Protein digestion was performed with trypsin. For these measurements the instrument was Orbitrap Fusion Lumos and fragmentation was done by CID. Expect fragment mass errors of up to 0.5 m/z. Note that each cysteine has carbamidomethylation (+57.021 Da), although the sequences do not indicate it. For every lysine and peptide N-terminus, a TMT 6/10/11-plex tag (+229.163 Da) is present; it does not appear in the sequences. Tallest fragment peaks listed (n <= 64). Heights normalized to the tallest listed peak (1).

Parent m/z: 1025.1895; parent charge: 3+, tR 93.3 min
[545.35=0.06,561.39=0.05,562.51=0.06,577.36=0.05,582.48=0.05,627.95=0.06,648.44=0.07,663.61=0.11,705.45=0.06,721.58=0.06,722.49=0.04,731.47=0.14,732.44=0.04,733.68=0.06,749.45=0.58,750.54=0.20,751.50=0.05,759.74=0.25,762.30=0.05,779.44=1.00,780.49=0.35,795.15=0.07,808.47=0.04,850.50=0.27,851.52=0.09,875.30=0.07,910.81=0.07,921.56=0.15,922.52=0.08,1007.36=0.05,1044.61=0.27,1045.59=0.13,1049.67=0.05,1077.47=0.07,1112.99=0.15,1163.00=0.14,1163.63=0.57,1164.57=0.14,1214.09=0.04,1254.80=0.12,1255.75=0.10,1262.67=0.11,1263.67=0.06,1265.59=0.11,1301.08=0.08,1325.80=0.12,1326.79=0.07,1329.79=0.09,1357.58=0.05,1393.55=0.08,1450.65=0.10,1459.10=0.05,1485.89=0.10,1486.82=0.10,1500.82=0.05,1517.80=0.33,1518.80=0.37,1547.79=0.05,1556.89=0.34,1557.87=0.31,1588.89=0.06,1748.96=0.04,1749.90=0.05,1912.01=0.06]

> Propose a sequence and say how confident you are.
  MLSSTPPTPIACAPSAVNQAAPHQQNR: 99%

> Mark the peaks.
{"y4": 545.35, "y6": 779.44, "y7": 850.50, "y8": 921.56, "y9": 1049.67, "y10": 1163.63, "y10++": 582.48, "y11": 1262.67, "y14": 1517.80, "y14++": 759.74, "y15": 1588.89, "y15++": 795.15, "y16": 1748.96, "y22++": 1163.00, "y25++": 1301.08, "b3": 561.39, "b4": 648.44, "b5": 749.45, "b8": 1044.61, "b10": 1254.80, "b10++": 627.95, "b11": 1325.80, "b11++": 663.61, "b12": 1485.89, "b13": 1556.89, "b20++": 1112.99, "b23++": 1265.59, "b25++": 1393.55, "b26++": 1450.65, "y14-NH3": 1500.82, "b5-H2O": 731.47, "b5-H2O M+1": 732.44, "b5 M+1": 750.54, "y6 M+1": 780.49, "y7 M+1": 851.52, "y8 M+1": 922.52, "b8 M+1": 1045.59, "y10 M+1": 1164.57, "b10 M+1": 1255.75, "y11 M+1": 1263.67, "b11 M+1": 1326.79, "b12 M+1": 1486.82, "y14 M+1": 1518.80, "b13 M+1": 1557.87, "y16 M+1": 1749.90}

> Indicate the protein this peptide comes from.
Nuclear receptor corepressor 1 (NCOR1, O75376), residues 2392 to 2418.

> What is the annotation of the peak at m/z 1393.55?
The ion b25++ gives the peak at m/z 1393.55; it corresponds to the first 25 residues (MLSSTPPTPIACAPSAVNQAAPHQQ), charge 2+.

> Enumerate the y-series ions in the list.
y4, y6, y7, y8, y9, y10, y11, y14, y15, y16, y22 and y25.

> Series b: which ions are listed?
b3, b4, b5, b8, b10, b11, b12, b13, b20, b23, b25 and b26.